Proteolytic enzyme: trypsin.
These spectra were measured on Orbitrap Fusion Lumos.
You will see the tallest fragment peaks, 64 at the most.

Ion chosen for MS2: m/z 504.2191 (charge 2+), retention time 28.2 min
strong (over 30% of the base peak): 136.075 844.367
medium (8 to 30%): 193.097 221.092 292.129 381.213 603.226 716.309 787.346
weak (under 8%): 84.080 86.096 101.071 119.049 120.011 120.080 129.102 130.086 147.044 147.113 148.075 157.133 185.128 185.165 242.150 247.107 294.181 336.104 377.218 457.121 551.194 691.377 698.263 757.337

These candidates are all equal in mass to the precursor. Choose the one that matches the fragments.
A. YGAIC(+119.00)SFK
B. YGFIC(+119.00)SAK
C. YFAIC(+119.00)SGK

Result: A, YGAIC(+119.00)SFK.

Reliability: 90%
Matched peaks: 84.080 immonium K-17; 86.096 immonium L/I; 120.080 immonium F; 129.102 y1-18; 130.086 y1-17; 136.075 immonium Y; 147.113 y1; 157.133 int AI-28; 185.128 int AI; 193.097 a2; 221.092 b2; 242.150 int GAI; 292.129 b3; 294.181 y2; 336.104 int IC(+119.00); 381.213 y3; 457.121 int C(+119.00)SF; 603.226 y4; 716.309 y5; 787.346 y6; 844.367 y7